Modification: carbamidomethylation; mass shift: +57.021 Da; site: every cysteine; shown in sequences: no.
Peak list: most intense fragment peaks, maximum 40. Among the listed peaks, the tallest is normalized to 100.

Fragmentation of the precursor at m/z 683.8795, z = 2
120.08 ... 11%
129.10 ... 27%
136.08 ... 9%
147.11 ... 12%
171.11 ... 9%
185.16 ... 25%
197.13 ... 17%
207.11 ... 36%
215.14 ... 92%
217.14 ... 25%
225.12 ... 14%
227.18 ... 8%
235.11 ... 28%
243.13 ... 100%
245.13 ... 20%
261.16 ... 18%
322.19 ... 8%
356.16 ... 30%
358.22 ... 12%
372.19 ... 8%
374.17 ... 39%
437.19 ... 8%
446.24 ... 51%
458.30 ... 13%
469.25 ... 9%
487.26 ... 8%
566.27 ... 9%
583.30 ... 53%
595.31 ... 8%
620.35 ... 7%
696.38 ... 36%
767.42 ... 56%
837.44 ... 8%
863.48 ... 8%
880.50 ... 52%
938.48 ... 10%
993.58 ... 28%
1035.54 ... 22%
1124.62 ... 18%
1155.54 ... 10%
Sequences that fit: {"ELMLLALHGQNK": "99%"}
Modifications: none
Elemental formula: C60H103N17O17S
Intensity explained: 78%
Backbone bonds with an ion: 9 of 11
From protein: DegT/DnrJ/EryC1/StrS aminotransferase family protein (HMPREF0397_1958, D5RFH3)
Position in protein: 232-243
Organism: Fusobacterium nucleatum
Residues the ladder does not order: E1-L2, G9-Q10
Annotation:
mz,ion
129.10,y1-H2O
147.11,y1
215.14,a2
217.14,LM-CO internal
225.12,b2-H2O
227.18,LL internal
243.13,b2
245.13,LM internal
261.16,y2
322.19,ALH internal
356.16,b3-H2O
358.22,LML internal
372.19,y3-NH3
374.17,b3
437.19,HGQN internal
446.24,y4
469.25,b4-H2O
487.26,b4
566.27,y5-NH3
583.30,y5
696.38,y6
767.42,y7
863.48,y8-NH3
880.50,y8
993.58,y9
1124.62,y10
Likely interfering peptide: SFVPTEIGYEVK (2+, m/z 684.86): b2 235.11, y5 595.31, y7 837.44, y8 938.48, y9 1035.54

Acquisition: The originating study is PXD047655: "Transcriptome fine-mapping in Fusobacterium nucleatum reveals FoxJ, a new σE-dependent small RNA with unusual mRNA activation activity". Species sampled: Fusobacterium nucleatum subsp. nucleatum ATCC 23726. Digestion of the proteins employed trypsin. Instrument: Orbitrap Fusion; fragmentation: HCD.